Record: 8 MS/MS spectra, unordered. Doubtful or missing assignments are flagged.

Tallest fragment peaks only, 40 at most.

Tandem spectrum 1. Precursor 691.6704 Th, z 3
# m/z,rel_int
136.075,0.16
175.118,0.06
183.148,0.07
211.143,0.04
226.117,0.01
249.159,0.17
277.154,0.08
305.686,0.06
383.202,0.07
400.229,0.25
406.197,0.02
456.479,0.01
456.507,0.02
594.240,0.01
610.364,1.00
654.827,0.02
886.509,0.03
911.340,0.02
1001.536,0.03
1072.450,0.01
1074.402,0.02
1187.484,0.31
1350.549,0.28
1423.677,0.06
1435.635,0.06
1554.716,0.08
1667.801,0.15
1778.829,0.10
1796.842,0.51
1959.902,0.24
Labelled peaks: y1 +R 175.118, y3 +PQ 400.229, y5 +PI 610.364, y5^2+ 305.686, y7 +YI 886.509, y8 +D 1001.536, y11^2+ +AVD[+21.9819] 654.827, y12 +D 1423.677, y13 +M 1554.716, y14 +L 1667.801, y15 +E 1796.842, y16 +Y 1959.902, b2 +IY 277.154, b3 +E 406.197, b9 1072.450, b10 +D 1187.484, b11 +Y 1350.549, y3-17 383.202, y15-18 1778.829, a2 249.159, internal-IP-28 183.148, internal-IP 211.143, internal-PQ 226.117, imm. Y 136.075
Candidates, best first:
1) IYELMDAVDDYIPIPQR with a sodium ion in place of a proton (+21.982 Da); the site is not settled - 90%

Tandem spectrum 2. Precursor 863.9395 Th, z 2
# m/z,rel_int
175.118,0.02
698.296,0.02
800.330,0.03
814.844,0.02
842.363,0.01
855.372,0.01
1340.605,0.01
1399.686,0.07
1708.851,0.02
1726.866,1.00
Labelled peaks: y1 +R 175.118, y12 1399.686, b12 1340.605, prec 1726.866
Candidates, best first:
1) VLDVVYNASNNELVR with a sodium ion in place of a proton (+21.982 Da) (unlocalised) - 40%
2) none of these - 60%

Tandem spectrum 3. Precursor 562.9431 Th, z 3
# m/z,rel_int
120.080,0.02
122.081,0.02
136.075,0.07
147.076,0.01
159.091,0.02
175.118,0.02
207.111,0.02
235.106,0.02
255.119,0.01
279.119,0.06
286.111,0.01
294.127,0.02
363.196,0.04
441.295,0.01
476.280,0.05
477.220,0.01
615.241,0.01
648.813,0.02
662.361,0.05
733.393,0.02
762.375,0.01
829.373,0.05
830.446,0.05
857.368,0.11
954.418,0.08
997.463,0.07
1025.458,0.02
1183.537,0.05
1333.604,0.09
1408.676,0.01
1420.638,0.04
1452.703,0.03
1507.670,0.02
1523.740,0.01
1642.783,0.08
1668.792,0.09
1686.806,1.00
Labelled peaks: y1 +R 175.118, y3 +TS 363.196, y4 +I 476.280, y5 +W 662.361, y6 +A 733.393, y7 +P 830.446, y12 1452.703, y13 +A 1523.740, y13^2+ 762.375, b2 +YA 235.106, b7 857.368, b8 +P 954.418, b9 +A 1025.458, a2 207.111, a7 829.373, a9 997.463, prec 1686.806, imm. Y 136.075, imm. W 159.091
Candidates, best first:
1) YALQTLEPAWITSR and a calcium ion in place of two protons (+37.947 Da), position not fixed by the fragments - 90%

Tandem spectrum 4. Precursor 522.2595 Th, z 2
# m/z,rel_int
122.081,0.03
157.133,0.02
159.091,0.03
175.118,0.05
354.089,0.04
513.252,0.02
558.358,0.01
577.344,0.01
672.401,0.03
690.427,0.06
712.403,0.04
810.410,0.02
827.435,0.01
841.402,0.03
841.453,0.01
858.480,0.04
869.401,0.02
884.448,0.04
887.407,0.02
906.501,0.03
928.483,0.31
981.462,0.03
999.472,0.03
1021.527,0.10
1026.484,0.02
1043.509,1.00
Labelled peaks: y1 +R 175.118, y5 577.344, y6 +I 690.427, y7 +D[+21.9819] 827.435, y8 +T 928.483, b3 +DTD[+21.9819] 354.089, b8 869.401, y7-17 810.410, a8 841.402, prec-18^2+ 513.252, prec 1043.509
Candidates, best first:
1) DTDILAAFR and a sodium ion in place of a proton (+21.982 Da), position not fixed by the fragments - 90%

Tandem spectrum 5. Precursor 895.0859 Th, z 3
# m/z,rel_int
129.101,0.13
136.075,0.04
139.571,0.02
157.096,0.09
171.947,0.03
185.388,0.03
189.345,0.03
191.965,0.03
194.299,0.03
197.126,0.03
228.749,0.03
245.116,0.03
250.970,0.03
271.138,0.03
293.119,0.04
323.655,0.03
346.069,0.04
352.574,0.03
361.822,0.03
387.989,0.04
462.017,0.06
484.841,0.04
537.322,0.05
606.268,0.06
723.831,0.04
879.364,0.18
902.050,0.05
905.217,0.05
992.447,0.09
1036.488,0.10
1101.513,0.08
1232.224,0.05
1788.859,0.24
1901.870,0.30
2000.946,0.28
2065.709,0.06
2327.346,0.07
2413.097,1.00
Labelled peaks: nothing assigned
Candidates, best first: unidentified

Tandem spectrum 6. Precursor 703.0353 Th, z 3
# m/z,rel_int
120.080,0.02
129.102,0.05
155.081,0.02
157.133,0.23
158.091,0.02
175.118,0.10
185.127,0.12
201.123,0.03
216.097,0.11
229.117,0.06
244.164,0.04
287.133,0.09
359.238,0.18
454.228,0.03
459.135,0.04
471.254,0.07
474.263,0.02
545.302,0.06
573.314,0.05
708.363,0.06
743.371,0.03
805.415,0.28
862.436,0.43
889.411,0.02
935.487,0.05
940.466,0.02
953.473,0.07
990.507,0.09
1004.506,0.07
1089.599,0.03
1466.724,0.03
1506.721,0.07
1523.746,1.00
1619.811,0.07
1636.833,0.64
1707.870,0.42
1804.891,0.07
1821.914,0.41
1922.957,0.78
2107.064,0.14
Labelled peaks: nothing assigned
Candidates, best first: no reliable match

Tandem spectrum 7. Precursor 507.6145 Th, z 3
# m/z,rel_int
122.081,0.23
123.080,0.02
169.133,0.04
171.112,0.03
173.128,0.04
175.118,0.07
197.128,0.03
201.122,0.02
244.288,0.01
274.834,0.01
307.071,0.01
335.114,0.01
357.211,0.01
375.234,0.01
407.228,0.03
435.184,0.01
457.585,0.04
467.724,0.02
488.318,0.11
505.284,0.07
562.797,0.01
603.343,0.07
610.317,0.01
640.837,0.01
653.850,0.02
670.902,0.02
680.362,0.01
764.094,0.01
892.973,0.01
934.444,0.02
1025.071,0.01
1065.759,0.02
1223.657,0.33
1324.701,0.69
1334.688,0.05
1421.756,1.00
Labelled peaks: y1 +R 175.118, y3 +TV 375.234, y4 +L 488.318, y9^2+ 505.284, y10^2+ +D 562.797, y11 +V 1223.657, y12 +T 1324.701, y13 +P 1421.756, b2 +VP 197.128, y12-18^2+ 653.850, b7-18 680.362, a2 169.133, internal-TV-28 173.128, internal-TV 201.122
Candidates, best first:
1) VPTVDVSVVDLTVR + a sodium ion in place of a proton (+21.982 Da) (site open) - 90%

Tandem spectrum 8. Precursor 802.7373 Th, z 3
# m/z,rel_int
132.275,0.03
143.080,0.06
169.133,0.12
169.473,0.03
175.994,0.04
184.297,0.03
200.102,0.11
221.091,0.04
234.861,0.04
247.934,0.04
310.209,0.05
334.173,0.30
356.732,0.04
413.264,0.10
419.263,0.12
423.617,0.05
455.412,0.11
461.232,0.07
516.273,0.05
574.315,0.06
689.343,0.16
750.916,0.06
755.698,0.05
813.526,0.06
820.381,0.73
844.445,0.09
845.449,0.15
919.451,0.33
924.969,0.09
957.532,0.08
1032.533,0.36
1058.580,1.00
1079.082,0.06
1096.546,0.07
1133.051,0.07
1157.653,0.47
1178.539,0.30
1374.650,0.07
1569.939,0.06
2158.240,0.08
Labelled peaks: y4 461.232, y5 +L 574.315, y6 +D 689.343, y7 +M 820.381, y8 +V 919.451, y9 +L 1032.533, y16^2+ 924.969, b2 +AA 143.080, b3 +G 200.102, b11 1178.539, b13 +PV 1374.650, internal-PVL 310.209
Candidates, best first:
1) AAGATWIQLDEPVLVMDLEGQK + a sodium ion in place of a proton (+21.982 Da) (site open) - 40%
2) none of these - 60%

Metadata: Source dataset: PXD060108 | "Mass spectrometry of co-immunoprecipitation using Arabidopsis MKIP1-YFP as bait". Organism: Arabidopsis thaliana. Cleaved with trypsin. MS used: Q Exactive. Processing: isotope clusters collapsed and converted to charge 1; other peaks left as measured.